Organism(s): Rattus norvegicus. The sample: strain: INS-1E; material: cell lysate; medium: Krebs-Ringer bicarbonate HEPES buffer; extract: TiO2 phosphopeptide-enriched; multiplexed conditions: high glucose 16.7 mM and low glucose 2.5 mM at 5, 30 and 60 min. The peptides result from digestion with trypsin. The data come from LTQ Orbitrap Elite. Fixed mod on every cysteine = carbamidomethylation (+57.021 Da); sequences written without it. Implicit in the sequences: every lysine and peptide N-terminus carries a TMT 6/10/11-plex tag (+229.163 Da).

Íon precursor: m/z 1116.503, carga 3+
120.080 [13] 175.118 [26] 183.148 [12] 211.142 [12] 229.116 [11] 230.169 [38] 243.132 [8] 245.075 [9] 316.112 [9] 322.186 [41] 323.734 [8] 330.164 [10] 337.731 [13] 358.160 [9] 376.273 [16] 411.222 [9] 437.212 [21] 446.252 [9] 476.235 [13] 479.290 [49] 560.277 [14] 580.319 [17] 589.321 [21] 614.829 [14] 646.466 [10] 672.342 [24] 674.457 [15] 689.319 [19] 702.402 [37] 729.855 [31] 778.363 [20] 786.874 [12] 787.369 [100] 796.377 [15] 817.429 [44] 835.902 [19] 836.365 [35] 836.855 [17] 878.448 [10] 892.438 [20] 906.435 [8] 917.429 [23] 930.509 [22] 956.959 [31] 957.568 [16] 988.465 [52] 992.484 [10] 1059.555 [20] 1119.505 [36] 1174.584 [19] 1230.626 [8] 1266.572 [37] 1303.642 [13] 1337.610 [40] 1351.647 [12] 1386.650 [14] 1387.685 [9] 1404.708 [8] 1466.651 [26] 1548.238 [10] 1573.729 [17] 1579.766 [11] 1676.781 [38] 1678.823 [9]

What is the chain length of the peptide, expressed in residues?
It has 26 residues.

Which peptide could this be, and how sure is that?
SKPADSDS[Phospho]DDDPLEAFMAEVEDQAAR
Est. probability: 90%
Competing matches: SKPADS[Phospho]DSDDDPLEAFMAEVEDQAAR (confidence 5%)
The fragments leave the site open.

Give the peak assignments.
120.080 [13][F immonium] 175.118 [26][y1+] 183.148 [12][internal PL-CO] 211.142 [12][internal PL] 229.116 [11][internal EV] 230.169 [38][intact tag] 243.132 [8][internal LE] 245.075 [9][internal ED] 316.112 [9][?] 322.186 [41][?] 323.734 [8][?] 330.164 [10][?] 337.731 [13][b2++] 358.160 [9][internal EVE] 376.273 [16][?] 411.222 [9][internal PLEA] 437.212 [21][?] 446.252 [9][?] 476.235 [13][?] 479.290 [49][b5++] 560.277 [14][y5+] 580.319 [17][b7++] 589.321 [21][?] 614.829 [14][b8-H3PO4++] 646.466 [10][a2+] 672.342 [24][b9-H3PO4++] 674.457 [15][b2+] 689.319 [19][y6+] 702.402 [37][?] 729.855 [31][b10-H3PO4++] 778.363 [20][?] 786.874 [12][?] 787.369 [100][b11-H3PO4++] 796.377 [15][?] 817.429 [44][?] 835.902 [19][b12-H3PO4++] 836.365 [35][b11++] 836.855 [17][?] 878.448 [10][?] 892.438 [20][b13-H3PO4++] 906.435 [8][?] 917.429 [23][y8+] 930.509 [22][?] 956.959 [31][b14-H3PO4++] 957.568 [16][b5+] 988.465 [52][y9+] 992.484 [10][b15-H3PO4++] 1059.555 [20][?] 1119.505 [36][y10+] 1174.584 [19][?] 1230.626 [8][?] 1266.572 [37][y11+] 1303.642 [13][?] 1337.610 [40][y12+] 1351.647 [12][?] 1386.650 [14][?] 1387.685 [9][?] 1404.708 [8][?] 1466.651 [26][y13+] 1548.238 [10][?] 1573.729 [17][b11-H3PO4+] 1579.766 [11][?] 1676.781 [38][y15+] 1678.823 [9][?]

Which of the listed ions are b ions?
b2, b5, b7 and b11.

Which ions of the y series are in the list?
y1, y5, y6, y8, y9, y10, y11, y12, y13 and y15.

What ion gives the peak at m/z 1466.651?
That peak, m/z 1466.651, is y13+: the last 13 residues (EAFMAEVEDQAAR), charge 1+.

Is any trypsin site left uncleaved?
Count: 0.